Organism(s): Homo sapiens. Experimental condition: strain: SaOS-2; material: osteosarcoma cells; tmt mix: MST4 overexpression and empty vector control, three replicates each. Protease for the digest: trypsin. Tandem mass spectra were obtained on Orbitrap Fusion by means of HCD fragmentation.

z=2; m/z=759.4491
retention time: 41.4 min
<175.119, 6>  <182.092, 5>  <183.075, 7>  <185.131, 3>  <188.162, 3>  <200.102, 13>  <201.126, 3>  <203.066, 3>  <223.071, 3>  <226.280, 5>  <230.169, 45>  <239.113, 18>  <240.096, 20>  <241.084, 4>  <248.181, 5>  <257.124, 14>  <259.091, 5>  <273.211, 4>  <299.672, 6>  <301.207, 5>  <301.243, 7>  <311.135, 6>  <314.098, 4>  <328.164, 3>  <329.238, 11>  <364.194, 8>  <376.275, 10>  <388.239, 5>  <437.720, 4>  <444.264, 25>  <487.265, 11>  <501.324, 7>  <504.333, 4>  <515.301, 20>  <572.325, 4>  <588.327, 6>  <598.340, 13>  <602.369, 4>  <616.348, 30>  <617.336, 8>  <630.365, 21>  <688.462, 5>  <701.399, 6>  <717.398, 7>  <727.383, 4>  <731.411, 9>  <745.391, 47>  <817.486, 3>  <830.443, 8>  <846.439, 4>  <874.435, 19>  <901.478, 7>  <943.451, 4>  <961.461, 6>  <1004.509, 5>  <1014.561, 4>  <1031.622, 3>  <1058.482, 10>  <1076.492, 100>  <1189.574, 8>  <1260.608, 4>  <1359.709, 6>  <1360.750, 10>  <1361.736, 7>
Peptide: (+229.16)-AADTIEALQK(+229.16)
Confidence: fairly high
PTMs: a TMT 6/10/11-plex tag on the N-terminus and a TMT 6/10/11-plex tag on K10
Elemental formula: C61[13C]8H118N14[15N]2O21
Calculated monoisotopic mass: 1516.8867 Da
Precursor error: -2.0 ppm
Peak labels: {"230.169": "intact tag", "487.265": "b3", "376.275": "y1", "830.443": "b6", "901.478": "b7", "588.327": "b4", "701.399": "b5", "301.207": "b1", "688.462": "y4", "504.333": "y2", "273.211": "a1", "1014.561": "b8", "1031.622": "y7", "817.486": "y5"}